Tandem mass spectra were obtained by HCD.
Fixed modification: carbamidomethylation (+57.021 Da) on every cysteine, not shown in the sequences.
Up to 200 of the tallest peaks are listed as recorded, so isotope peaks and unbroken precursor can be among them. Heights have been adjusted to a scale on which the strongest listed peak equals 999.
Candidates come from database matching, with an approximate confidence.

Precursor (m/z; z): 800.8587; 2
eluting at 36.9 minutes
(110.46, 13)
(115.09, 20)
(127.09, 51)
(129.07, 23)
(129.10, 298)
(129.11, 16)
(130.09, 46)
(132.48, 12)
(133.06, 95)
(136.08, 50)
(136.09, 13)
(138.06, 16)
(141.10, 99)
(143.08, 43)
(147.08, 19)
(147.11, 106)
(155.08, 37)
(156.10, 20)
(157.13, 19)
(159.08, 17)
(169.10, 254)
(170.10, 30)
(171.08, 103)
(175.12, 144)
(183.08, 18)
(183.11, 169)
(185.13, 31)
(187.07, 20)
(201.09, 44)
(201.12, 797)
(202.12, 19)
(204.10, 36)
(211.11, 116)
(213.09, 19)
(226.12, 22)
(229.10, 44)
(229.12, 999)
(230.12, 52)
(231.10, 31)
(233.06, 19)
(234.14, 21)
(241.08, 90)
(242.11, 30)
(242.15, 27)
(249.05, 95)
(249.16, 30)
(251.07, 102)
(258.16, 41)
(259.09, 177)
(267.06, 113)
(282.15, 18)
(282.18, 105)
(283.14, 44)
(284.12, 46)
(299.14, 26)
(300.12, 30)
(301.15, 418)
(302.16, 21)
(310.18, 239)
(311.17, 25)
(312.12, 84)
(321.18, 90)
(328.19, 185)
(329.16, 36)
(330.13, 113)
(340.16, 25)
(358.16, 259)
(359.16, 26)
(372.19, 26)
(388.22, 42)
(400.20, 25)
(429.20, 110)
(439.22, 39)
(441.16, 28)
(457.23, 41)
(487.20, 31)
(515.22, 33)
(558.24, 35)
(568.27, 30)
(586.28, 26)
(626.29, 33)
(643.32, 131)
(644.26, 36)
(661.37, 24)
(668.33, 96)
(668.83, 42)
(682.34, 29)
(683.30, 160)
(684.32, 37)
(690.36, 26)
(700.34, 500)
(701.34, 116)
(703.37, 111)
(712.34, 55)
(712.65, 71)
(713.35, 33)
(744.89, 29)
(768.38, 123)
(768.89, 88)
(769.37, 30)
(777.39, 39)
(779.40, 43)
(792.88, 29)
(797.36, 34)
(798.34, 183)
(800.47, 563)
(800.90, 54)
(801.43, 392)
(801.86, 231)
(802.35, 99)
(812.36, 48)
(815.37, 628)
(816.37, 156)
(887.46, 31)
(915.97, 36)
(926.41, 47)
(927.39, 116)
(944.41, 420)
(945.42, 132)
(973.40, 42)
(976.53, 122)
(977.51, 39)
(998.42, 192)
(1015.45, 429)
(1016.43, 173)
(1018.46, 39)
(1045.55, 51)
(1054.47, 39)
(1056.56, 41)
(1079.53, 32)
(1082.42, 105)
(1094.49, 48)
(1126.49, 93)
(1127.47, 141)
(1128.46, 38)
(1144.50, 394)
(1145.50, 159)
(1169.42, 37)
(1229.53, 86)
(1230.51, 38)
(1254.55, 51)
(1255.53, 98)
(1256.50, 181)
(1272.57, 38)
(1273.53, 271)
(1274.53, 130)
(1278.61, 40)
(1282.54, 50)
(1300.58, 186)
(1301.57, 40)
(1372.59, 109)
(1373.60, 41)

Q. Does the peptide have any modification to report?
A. Yes, list deamidation on N8.

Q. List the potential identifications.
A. EVVEEAEN(deam)GRDAPAN [almost certain, 99%]

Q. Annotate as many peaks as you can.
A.
- b2, 229.12
- a2, 201.12
- y8, 815.37
- y7, 700.34
- y10, 1015.45
- y9, 944.41
- y3, 301.15
- y11, 1144.50
- y12, 1273.53
- internal VEE, 358.16
- internal AP, 169.10
- b3-H2O, 310.18
- y10-NH3, 998.42
- b12, 1300.58
- b3, 328.19
- y8-NH3, 798.34
- y12-NH3, 1256.50
- internal EE, 259.09
- y7-NH3, 683.30
- y11 13C, 1145.50
- y8 13C, 816.37
- y11-NH3, 1127.47
- y9 13C, 945.42
- y6, 643.32
- y12 13C, 1274.53
- b2-H2O, 211.11
- y7 13C, 701.34
- y9-NH3, 927.39
- internal EEA, 330.13
- internal VEEA, 429.20
- y13, 1372.59
- internal AP-CO, 141.10
- y12-H2O, 1255.53
- y1, 133.06
- y11-H2O, 1126.49
- internal EE-H2O, 241.08
- b11, 1229.53
- internal EEA-H2O, 312.12
- b2 13C, 230.12
- b12-H2O, 1282.54
- y9-H2O, 926.41
- y3-NH3, 284.12
- y3-H2O, 283.14
- internal EA, 201.09
- y13 13C, 1373.60
- b4, 457.23
- b4-H2O, 439.22
- a12, 1272.57
- y2, 204.10
- internal N(deam)GR, 329.16
- y8-H2O, 797.36
- y6-NH3, 626.29
- internal EE-CO, 231.10
- b5-H2O, 568.27
- internal AP 13C, 170.10
- y7-H2O, 682.34
- b5, 586.28
- internal VEE 13C, 359.16
- y4, 372.19
- internal GRDA, 400.20
- y3 13C, 302.16
- y2-NH3, 187.07
- a2 13C, 202.12
- internal EA-H2O, 183.08

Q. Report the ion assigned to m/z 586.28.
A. Identity of m/z 586.28: b5 - the first 5 residues (EVVEE), charge 1+.